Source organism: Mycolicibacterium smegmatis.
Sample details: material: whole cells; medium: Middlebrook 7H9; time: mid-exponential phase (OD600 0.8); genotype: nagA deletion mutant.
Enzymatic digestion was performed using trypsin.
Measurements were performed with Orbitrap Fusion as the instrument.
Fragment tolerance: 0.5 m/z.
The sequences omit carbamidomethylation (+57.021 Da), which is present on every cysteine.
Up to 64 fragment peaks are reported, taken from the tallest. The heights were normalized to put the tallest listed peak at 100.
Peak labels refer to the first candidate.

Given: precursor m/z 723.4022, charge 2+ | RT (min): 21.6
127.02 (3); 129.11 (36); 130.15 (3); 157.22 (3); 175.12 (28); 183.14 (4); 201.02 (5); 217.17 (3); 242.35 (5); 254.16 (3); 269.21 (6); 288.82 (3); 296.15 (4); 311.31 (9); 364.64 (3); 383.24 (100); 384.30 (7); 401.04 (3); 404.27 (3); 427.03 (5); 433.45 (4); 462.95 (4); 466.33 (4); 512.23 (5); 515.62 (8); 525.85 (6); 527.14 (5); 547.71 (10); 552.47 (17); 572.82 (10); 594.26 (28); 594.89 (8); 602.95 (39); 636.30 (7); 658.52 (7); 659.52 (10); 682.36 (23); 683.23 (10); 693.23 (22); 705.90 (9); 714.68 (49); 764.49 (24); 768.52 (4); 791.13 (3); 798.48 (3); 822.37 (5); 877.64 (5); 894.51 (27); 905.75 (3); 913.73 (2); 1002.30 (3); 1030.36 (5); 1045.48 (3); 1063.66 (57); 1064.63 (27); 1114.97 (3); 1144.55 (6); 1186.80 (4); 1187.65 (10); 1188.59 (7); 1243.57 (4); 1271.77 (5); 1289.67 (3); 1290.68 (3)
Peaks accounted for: 175.12 y1 +R, 383.24 y3 +HA, 682.36 y6 +LAD, 894.51 y8 +PD, 525.85 y9++ +R, 602.95 y11++ +PG, 242.35 b2 +LK, 552.47 b5 +PGR, 764.49 b7 +PD, 877.64 b8 +L, 1063.66 b10 +AD, 1271.77 b12 +HA, 157.22 y1-H2O, 1187.65 y11-NH3, 311.31 a3, 714.68 parent-H2O++, 384.30 y3 isotope, 683.23 y6 isotope, 1064.63 b10 isotope, 1188.59 y11-NH3 isotope
Likeliest peptide: LKPGRPDLADHAR - almost certain
Mods: none | Elemental formula: C62H104N22O18 | Calculated mass: 1444.7899 Da | Precursor error: -0.0 ppm | Backbone bonds with an ion: 7 of 12 | Protein: Metallo-beta-lactamase superfamily protein (MSMEG_6071, A0R555) | Taxon: Mycolicibacterium smegmatis | Order not shown by the fragments: L1-K2, P3-G4, P6-D7, A9-D10, H11-A12